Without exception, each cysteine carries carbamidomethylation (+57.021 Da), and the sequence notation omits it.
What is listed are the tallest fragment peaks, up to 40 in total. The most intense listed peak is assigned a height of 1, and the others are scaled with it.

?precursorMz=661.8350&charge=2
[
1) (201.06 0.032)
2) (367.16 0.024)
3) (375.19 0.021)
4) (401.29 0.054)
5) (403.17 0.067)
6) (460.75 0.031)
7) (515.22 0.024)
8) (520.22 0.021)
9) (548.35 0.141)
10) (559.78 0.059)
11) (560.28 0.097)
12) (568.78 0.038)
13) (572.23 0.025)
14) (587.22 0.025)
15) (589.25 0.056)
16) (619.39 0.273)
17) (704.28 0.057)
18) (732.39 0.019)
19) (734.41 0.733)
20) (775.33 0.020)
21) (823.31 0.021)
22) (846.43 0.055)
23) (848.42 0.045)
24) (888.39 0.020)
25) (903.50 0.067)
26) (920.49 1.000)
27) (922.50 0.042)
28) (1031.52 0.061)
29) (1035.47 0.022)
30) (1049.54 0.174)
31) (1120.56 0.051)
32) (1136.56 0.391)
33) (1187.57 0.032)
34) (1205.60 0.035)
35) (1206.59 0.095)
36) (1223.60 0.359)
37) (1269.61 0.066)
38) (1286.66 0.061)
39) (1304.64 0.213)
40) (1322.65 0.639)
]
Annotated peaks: 375.19 is a4 | 401.29 is y3 | 403.17 is b4 | 460.75 is y7^2 | 520.22 is int(WDAF) | 548.35 is y4 | 559.78 is y9-H2O^2 | 560.28 is y9-NH3^2 | 568.78 is y9^2 | 589.25 is b5 | 619.39 is y5 | 704.28 is b6 | 734.41 is y6 | 775.33 is b7 | 920.49 is y7 | 1031.52 is y8-H2O | 1035.47 is b9 | 1049.54 is y8 | 1136.56 is y9 | 1205.60 is y10-H2O | 1206.59 is y10-NH3 | 1223.60 is y10
Candidates, best first:
1. VSSEWDAFLLR: 99%
PTMs: none
Formula: C61H91N15O18
Calculated monoisotopic mass: 1321.6667 Da
Mass error: -8.5 ppm
Intensity explained: 72%
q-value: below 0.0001
Taxon: Periconia digitata
Observed mass: 1321.655 Da
Stretches of unproven order: L10-R11

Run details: Organism(s): Periconia digitata. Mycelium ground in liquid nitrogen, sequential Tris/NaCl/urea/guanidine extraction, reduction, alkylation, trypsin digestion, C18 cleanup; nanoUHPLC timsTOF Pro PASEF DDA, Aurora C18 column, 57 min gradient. Sample details: strain: Y3 (CNCM I-4278); material: mycelium. The protease here was trypsin. Measured on timsTOF Pro.